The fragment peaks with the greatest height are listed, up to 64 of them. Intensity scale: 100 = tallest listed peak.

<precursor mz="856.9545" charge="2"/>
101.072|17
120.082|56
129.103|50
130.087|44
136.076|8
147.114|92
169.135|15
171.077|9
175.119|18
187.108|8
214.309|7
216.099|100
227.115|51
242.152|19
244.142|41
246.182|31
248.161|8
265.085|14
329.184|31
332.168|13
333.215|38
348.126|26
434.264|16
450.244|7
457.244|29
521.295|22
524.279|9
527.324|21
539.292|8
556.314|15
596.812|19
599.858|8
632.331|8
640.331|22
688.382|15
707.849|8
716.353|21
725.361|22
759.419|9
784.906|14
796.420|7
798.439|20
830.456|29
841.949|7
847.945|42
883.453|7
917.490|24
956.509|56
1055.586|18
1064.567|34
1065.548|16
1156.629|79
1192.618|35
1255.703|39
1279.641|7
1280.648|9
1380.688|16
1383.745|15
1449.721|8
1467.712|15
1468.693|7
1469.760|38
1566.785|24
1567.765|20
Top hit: TNIQVTVTGPSSPSPVK at M+1, 90%
PTMs: none | Monoisotopic mass: 1710.9152 Da | Bond coverage: 10 of 16 | Protein match: CD109 antigen (CD109, Q6YHK3) | Residues: 1203-1219 | Organism: Homo sapiens | Measured neutral mass: 1711.894 Da (M+1 peak)
What each peak is:
mz,ion
147.114,y_1+
246.182,y_2+
527.324,y_5+
798.439,y_8+
956.509,y_10+
1055.586,y_11+
1156.629,y_12+
1255.703,y_13+
1383.745,y_14+
216.099,b_2+
329.184,b_3+
457.244,b_4+
556.314,b_5+
129.103,y_1-H2O+
130.087,y_1-NH3+
539.292,b_5-NH3+
640.331,b_6-NH3+
1449.721,b_15-NH3+
847.945,precursor-NH3++
242.152,internal-IQ
101.072,immonium Q
Another precursor seems to contribute: SRPFTVAASFQSTSVK [z=2] - b_2+ 244.142, y_3+ 333.215, y_4+ 434.264, y_5+ 521.295, b_6+ 688.382, b_7+ 759.419, b_8+ 830.456, y_8+ 883.453, b_9+ 917.490, b_10+ 1064.567, b_11+ 1192.618

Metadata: The sample originates from Homo sapiens. Enzyme: trypsin. Fragmentation method: HCD.